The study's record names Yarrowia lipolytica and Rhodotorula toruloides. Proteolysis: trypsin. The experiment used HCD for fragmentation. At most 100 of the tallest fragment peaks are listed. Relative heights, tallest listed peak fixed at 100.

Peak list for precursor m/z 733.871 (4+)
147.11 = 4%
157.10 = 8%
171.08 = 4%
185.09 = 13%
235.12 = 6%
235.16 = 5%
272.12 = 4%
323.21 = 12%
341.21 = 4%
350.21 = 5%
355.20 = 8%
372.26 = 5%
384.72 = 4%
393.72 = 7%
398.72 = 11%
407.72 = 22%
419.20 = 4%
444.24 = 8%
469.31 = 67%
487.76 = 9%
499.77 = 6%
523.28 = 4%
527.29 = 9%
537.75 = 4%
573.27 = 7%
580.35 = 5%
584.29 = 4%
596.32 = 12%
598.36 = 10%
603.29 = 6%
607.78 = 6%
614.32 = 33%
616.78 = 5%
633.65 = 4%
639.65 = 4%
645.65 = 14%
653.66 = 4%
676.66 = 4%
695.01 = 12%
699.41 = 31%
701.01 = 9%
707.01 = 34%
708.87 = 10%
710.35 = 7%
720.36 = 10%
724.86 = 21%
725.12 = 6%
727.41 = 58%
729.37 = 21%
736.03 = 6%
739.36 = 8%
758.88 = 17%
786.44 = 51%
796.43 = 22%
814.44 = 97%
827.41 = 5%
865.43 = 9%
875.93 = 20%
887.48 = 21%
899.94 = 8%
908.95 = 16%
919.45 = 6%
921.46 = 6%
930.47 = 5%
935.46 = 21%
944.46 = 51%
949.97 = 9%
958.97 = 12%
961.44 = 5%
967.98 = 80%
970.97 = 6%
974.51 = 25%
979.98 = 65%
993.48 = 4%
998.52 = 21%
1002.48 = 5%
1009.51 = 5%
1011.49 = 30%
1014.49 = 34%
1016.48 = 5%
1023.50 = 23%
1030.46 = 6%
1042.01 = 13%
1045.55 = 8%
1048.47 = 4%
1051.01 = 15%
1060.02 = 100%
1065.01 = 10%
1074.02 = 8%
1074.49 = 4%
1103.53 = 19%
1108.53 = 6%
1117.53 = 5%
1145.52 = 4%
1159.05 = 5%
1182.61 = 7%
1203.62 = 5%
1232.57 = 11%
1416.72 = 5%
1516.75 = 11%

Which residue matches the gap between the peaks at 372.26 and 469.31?
For a gap of 97.05, the match is proline (P), with residue mass 97.05.

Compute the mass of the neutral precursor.
2931.455 Da, the result of (m/z minus 1.00728) times 4.

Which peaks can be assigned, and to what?
147.11: y1 +K, 372.26: y3 +PK, 469.31: y4 +P, 235.16: y4^2+, 598.36: y5 +E, 699.41: y6 +T, 350.21: y6^2+, 786.44: y7 +S, 393.72: y7^2+, 887.48: y8 +T, 444.24: y8^2+, 974.51: y9 +S, 487.76: y9^2+, 1045.55: y10 +A, 523.28: y10^2+, 1203.62: y12 +SA, 710.35: y14^2+ +TD, 1516.75: y15 +P, 758.88: y15^2+, 827.41: y16^2+ +H, 875.93: y17^2+ +P, 584.29: y17^3+, 919.45: y18^2+ +S, 967.98: y19^2+ +P, 645.65: y19^3+, 1011.49: y20^2+ +S, 1060.02: y21^2+ +P, 707.01: y21^3+, 1103.53: y22^2+ +S, 736.03: y22^3+, 527.29: b4, 614.32: b5 +S, 727.41: b6 +L, 814.44: b7 +S, 407.72: b7^2+, 998.52: b9 +PS, 499.77: b9^2+, 1182.61: b11 +PS, 1416.72: b13 +PH, 708.87: b13^2+, 865.43: b16^2+ +PTD, 908.95: b17^2+ +S, 944.46: b18^2+ +A, 979.98: b19^2+ +A, 653.66: b19^3+, 1023.50: b20^2+ +S, 1074.02: b21^2+ +T, 1117.53: b22^2+ +S, 1232.57: b24^2+ +TE, 580.35: y5-H2O, 384.72: y7-H2O^2+, 958.97: y19-H2O^2+, 1002.48: y20-H2O^2+, 1051.01: y21-H2O^2+, 596.32: b5-H2O, 355.20: b6-H2O^2+, 796.43: b7-H2O, 398.72: b7-H2O^2+, 899.94: b17-H2O^2+, 935.46: b18-H2O^2+, 970.97: b19-H2O^2+, 1014.49: b20-H2O^2+, 1065.01: b21-H2O^2+, 1108.53: b22-H2O^2+, 1159.05: b23-H2O^2+, 729.37: p-H2O^4+, 157.10: internal SP-CO, 185.09: internal SP, 235.12: internal PH, 272.12: internal SPS, 323.21: internal PPK, 419.20: internal PSPH, 603.29: internal PSPSPH

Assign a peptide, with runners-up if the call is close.
RQLESLSPSPSPHPTDSAASTSTEPPKK
Match probability: 0.99